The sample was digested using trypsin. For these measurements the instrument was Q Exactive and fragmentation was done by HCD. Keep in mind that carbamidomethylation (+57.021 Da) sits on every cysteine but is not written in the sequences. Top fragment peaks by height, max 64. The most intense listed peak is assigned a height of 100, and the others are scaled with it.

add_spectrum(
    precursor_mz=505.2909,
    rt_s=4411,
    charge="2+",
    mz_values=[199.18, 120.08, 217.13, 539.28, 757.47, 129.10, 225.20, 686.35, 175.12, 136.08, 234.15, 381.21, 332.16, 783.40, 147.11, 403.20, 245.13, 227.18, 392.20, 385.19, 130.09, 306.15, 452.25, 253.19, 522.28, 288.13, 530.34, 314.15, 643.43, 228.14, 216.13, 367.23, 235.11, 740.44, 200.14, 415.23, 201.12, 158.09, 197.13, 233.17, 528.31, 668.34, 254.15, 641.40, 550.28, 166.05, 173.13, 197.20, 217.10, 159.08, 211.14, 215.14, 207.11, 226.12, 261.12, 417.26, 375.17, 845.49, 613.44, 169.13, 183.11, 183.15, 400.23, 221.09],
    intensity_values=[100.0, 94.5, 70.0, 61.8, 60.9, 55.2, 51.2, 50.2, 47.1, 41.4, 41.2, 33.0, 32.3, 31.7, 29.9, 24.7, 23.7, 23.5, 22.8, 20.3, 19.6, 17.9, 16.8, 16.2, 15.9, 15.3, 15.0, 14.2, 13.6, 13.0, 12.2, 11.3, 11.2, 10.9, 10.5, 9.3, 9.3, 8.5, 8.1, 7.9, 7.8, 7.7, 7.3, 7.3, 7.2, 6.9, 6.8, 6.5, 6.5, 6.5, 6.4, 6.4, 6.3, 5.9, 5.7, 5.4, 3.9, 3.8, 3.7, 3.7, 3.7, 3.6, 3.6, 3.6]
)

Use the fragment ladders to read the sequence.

From precursor m/z 505.2909 and charge 2+, the neutral mass comes to 1008.567 Da.

The y ladder begins at 19.018 (water plus a proton) and is read from the C-terminus:
y1 147.11: +128.09 = K
y2 234.15: +87.04 = S
y3 381.21: +147.06 = F
y4 452.25: +71.04 = A
y5 539.28: +87.03 = S
y6 686.35: +147.07 = F
y7 783.40: +97.05 = P
End of the y ladder to MH+: 226.17 = maybe L/I + L/I

Putting the steps together: <gap 226.17>PFSAFSK. This is not a full sequence.

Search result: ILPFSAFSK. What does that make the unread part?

The gap of 226.17 is IL, calculated 226.168.
The whole peptide comes to 1008.564 Da, against 1008.567 measured.

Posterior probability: 99%
What each peak is: y_1 +K at 147.11 | y_2 +S at 234.15 | y_3 +F at 381.21 | y_4 +A at 452.25 | y_5 +S at 539.28 | y_6 +F at 686.35 | y_7 +P at 783.40 | y_7^2+ at 392.20 | b_2 +IL at 227.18 | y_1-18 at 129.10 | y_1-17 at 130.09 | y_2-18 at 216.13 | y_6-18 at 668.34 | a_2 at 199.18 | internal SA at 159.08 | internal LP-28 at 183.15 | internal FS-28 at 207.11 | internal LP at 211.14 | internal FS-18 at 217.10 | internal PF-28 at 217.13 | internal FS at 235.11 | internal PF at 245.13 | internal FSA-18 at 288.13 | internal FSA at 306.15 | internal PFS-18 at 314.15 | internal PFS at 332.16 | internal PFSA at 403.20 | Imm-F at 120.08